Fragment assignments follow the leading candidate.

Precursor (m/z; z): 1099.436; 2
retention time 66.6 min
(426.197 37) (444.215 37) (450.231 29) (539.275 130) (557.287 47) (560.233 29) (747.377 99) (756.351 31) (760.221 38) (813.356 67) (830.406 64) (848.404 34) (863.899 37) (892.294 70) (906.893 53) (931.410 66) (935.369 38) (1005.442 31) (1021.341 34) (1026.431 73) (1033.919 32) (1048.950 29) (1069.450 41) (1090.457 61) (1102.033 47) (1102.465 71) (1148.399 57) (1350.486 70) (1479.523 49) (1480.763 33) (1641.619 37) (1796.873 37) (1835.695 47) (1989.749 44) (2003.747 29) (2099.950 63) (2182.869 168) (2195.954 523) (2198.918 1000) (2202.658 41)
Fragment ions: 426.197: b4-H2O; 444.215: b4; 539.275: b5-H2O; 557.287: b5; 747.377: b6; 830.406: b7-H2O; 848.404: b7; 892.294: y9; 1090.457: p-H2O++; 1148.399: y11; 1350.486: y13; 1641.619: y15
Suggested sequence: DNLTLW[Trp->Kynurenin]TSDQQDDDGGEGNN
Reliability: 40%

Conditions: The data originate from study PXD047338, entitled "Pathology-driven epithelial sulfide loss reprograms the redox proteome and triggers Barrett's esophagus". The sample under study is from Homo sapiens. Enzymatic digestion was performed using trypsin. Instrument | timsTOF Pro 2.